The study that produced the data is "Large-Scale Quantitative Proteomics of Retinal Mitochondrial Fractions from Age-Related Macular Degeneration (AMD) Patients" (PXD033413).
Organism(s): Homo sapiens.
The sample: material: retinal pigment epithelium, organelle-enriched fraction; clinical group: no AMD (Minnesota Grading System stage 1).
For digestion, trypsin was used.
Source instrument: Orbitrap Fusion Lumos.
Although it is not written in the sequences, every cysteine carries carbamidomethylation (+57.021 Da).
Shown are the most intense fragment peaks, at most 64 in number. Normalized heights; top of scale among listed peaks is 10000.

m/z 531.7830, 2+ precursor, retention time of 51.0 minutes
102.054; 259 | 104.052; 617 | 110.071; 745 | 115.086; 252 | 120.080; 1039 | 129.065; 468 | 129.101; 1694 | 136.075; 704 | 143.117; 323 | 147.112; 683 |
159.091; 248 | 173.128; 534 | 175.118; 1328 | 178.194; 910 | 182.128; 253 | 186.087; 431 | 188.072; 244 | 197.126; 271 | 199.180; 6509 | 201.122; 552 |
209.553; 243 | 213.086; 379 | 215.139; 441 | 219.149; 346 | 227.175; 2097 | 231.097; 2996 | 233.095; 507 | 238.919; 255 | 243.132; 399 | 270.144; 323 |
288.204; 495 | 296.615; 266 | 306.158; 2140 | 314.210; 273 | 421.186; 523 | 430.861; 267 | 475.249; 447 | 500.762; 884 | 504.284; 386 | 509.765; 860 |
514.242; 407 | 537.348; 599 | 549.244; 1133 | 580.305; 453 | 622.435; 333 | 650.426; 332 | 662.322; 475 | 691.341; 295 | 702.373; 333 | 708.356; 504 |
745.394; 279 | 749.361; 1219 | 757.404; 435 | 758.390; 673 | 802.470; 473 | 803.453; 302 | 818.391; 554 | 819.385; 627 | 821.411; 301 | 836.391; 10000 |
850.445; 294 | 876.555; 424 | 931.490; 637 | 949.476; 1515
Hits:
1) ILSSIQDMR - near certain, 99%
Modified residues: none; Formula: C44H79N13O15S; Theoretical neutral mass: 1061.5539 Da; Error: -2.3 ppm; Bonds covered: 8 of 8; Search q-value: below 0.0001; Protein match: Ephrin type-B receptor 3 (EPHB3, P54753); Neutral mass: 1061.551 Da; Order taken from the database: none
Ion assignments: [(175.118, "y1"), (306.158, "y2"), (421.186, "y3"), (549.244, "y4"), (662.322, "y5"), (749.361, "y6"), (836.391, "y7"), (949.476, "y8"), (227.175, "b2"), (314.210, "b3"), (757.404, "b7"), (818.391, "y7-H2O"), (199.180, "a2"), (173.128, "internal-LS-CO"), (201.122, "internal-LS"), (104.052, "imm. M")]